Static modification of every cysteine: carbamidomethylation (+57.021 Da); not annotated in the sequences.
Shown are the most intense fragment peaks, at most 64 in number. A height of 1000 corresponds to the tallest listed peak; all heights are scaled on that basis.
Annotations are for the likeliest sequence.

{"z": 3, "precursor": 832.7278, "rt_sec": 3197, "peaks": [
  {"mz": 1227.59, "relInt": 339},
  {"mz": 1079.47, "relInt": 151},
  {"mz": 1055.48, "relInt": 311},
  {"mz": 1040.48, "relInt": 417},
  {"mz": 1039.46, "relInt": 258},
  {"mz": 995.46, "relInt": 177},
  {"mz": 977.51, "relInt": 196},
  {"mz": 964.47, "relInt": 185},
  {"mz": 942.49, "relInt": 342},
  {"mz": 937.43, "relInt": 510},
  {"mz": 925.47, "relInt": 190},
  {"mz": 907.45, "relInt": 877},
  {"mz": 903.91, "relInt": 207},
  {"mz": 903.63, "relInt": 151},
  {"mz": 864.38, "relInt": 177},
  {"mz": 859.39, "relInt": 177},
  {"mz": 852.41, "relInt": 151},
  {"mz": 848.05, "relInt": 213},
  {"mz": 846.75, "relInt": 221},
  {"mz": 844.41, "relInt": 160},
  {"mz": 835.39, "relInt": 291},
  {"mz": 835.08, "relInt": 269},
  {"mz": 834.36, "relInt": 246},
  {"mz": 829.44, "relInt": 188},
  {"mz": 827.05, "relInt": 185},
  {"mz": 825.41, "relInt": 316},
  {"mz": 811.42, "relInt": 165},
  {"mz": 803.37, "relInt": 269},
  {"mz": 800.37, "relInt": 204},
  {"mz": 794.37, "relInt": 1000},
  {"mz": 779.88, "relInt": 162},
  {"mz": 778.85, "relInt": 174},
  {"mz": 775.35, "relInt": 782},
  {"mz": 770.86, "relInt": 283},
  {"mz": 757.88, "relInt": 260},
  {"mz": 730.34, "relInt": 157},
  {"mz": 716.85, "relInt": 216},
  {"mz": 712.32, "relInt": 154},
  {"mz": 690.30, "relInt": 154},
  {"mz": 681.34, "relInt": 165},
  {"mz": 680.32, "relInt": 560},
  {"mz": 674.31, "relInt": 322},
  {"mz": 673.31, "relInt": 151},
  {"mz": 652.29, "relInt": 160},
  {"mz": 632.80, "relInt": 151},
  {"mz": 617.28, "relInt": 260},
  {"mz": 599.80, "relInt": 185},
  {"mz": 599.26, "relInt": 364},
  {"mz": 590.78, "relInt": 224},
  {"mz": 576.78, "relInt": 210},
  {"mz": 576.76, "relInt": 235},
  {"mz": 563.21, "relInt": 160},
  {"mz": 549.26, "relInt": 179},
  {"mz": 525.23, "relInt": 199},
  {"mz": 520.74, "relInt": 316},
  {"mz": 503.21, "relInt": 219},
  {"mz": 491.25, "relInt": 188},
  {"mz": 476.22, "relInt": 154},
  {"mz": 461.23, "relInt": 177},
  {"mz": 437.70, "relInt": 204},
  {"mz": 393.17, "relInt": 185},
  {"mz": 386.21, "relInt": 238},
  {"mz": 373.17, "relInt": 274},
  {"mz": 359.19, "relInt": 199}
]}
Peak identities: 775.35 is y7, 942.49 is b9, 674.31 is y6, 825.41 is b8-H2O, 373.17 is internal-VGTD, 1039.46 is y9, 386.21 is b4, 576.78 is y10++, 359.19 is y3, 925.47 is b9-NH3, 827.05 is precursor-NH3+++, 730.34 is b7, 690.30 is y12-NH3++, 712.32 is b7-H2O, 632.80 is y11-NH3++
Proposed peptides: {"LNGTTNEIVGTDEITYTNNSPDK": 0.90}
PTMs: none
Formula: C104H166N28O43
Calculated monoisotopic mass: 2495.1664 Da
Mass error: -1.9 ppm
Observed mass: 2495.162 Da
Residues the ladder does not order: L1-T4, T5-E7, I8-V9, G10-E13, T15-Y16, N18-S20, P21-K23

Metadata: The sample comes from Flavobacterium johnsoniae. Proteins were proteolysed with trypsin. Mass spectrometer: timsTOF Pro.